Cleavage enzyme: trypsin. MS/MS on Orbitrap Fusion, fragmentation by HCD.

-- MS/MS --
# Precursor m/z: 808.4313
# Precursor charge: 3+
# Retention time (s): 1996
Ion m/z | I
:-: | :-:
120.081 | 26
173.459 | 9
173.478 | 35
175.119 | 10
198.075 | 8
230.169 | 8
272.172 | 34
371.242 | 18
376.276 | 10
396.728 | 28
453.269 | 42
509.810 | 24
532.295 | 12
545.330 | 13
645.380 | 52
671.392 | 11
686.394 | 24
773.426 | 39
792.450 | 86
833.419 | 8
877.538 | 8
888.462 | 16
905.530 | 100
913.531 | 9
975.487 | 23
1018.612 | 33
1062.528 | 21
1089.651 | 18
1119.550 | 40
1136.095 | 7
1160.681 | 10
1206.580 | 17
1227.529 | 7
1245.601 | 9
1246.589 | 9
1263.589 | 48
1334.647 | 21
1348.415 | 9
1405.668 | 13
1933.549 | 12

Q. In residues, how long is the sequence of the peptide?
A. Peptide length = 22 residues.

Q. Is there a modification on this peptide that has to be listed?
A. Yes. To report: a TMT 6/10/11-plex tag on the N-terminus.

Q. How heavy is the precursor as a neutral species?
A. The expression (m/z − 1.00728) × 3 evaluates to 2422.272 Da.

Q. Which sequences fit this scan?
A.
* [TMT6plex]-SSQLFLLAAGSGSSDSPAFVPR (0.99)

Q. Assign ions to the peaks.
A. b6 905.530; b5 792.450; b4 645.380; y13 1263.589; y11 1119.550; y7 773.426; y2 272.172; b7 1018.612; imm F 120.081; y6 686.394; y9 975.487; y10 1062.528; y14 1334.647; y3 371.242; b8 1089.651; y12 1206.580; y8 888.462; y15 1405.668; b3 532.295; y1 175.119; b9 1160.681; y13-NH3 1246.589; y13-H2O 1245.601; a6 877.538; whole tag 230.169

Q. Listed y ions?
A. y1, y2, y3, y6, y7, y8, y9, y10, y11, y12, y13, y14 and y15.

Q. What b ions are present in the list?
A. b3, b4, b5, b6, b7, b8 and b9.